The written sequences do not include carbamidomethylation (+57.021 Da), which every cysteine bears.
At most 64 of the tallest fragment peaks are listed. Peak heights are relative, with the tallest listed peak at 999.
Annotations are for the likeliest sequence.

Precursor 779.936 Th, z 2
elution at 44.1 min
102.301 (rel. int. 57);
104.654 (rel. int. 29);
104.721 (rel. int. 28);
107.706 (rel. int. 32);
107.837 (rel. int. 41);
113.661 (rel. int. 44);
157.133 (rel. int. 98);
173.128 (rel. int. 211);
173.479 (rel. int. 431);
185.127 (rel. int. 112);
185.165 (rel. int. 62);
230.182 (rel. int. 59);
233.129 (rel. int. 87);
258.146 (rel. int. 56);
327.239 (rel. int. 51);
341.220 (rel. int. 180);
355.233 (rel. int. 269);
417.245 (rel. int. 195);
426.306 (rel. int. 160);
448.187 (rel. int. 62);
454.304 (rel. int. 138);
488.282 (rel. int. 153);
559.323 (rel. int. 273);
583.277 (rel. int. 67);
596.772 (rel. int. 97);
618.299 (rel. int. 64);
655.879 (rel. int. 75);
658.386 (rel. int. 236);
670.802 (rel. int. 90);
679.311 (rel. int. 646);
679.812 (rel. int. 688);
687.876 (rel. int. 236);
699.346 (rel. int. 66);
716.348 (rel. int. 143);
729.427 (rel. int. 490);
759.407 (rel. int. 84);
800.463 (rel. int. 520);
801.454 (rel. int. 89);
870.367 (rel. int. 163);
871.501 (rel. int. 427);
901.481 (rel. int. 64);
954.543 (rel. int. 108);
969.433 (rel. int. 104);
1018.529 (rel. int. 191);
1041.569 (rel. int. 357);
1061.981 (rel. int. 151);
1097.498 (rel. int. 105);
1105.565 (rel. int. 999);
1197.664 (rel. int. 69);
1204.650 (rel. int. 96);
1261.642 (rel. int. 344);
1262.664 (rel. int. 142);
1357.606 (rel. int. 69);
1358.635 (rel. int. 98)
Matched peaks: 417.245 [y4+] | 488.282 [y5+ +A] | 559.323 [y6+ +A] | 658.386 [y7+ +V] | 729.427 [y8+ +A] | 800.463 [y9+ +A] | 871.501 [y10+ +A] | 1018.529 [y11+ +M[Oxidation]] | 1105.565 [y12+ +S] | 1204.650 [y13+ +V] | 1261.642 [y14+ +G] | 687.876 [y15++ +L] | 185.127 [b2+ +AI] | 355.233 [b4+ +LG] | 454.304 [b5+ +V] | 759.407 [b8+ +SM[Oxidation]A] | 901.481 [b10+ +AA] | 258.146 [y2-NH3+] | 1041.569 [y12-CH4SO+] | 1197.664 [y14-CH4SO+] | 655.879 [y15-CH4SO++] | 157.133 [a2+] | 327.239 [a4+] | 426.306 [a5+]
Peptide matches:
- AILGVSM[Oxidation]AAAVAAAAQK 99%
Mods: oxidation on M7 | Elemental formula: C67H119N19O21S | Calculated mass: 1557.8549 Da | Intensity explained: 57% | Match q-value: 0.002 | Precursor neutral mass: 1557.857 Da | Order not shown by the fragments: A1-I2, A14-K17

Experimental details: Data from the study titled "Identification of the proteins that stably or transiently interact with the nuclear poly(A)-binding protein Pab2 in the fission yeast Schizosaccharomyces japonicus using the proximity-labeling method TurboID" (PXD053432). Species: Schizosaccharomyces japonicus. The sample: material: vegetative cells; genotype: parental strain (untagged); treatment: no bait (parental control); extract: streptavidin enrichment of biotinylated proteins. The enzyme used for digestion was trypsin. Fragment spectra were generated by HCD and measured on Orbitrap Fusion.